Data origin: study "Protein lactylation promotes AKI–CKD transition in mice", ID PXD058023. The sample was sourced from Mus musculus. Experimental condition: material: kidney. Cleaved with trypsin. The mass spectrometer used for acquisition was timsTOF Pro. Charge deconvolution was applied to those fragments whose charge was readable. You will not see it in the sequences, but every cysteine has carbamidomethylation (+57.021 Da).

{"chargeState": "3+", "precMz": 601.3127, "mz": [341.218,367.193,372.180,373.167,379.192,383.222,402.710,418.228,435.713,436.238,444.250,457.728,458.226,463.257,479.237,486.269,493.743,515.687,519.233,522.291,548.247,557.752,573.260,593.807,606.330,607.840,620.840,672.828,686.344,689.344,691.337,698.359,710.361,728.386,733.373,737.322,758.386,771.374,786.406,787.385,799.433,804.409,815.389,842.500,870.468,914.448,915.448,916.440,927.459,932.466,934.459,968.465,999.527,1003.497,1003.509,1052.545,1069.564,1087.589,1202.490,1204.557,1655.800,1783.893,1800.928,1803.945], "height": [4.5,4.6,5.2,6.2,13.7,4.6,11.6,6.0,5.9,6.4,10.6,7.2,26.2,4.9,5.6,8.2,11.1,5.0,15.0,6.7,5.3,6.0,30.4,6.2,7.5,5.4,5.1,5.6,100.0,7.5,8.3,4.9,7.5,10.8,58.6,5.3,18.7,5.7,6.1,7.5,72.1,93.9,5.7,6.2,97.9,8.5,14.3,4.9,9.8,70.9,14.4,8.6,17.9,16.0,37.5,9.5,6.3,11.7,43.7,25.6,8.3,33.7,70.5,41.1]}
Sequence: ASREEILAQAK(+86.04)ENEK (prob. 90%)
Formula: C75H128N22O29
Error: -3.0 ppm
Matched intensity: 60%
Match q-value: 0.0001
From protein: Myosin-9 (Myh9, Q8VDD5)
Location: 1659-1673
Order not shown by the fragments: A1-E5, E12-E14
Fragment ions: 367.193: y5²⁺, 372.180: internal EEI, 373.167: y3-NH3, 402.710: y6²⁺, 457.728: y7-H2O²⁺, 458.226: y7-NH3²⁺, 493.743: y8-NH3²⁺, 519.233: y4, 573.260: b5, 606.330: y10-H2O²⁺, 686.344: b6, 698.359: b12-NH3²⁺, 733.373: y5, 786.406: y6-H2O, 787.385: y6-NH3, 799.433: b7, 804.409: y6, 870.468: b8, 914.448: y7-H2O, 915.448: y7-NH3, 932.466: y7, 1003.509: y8, 1052.545: b10-NH3, 1069.564: b10, 1655.800: b14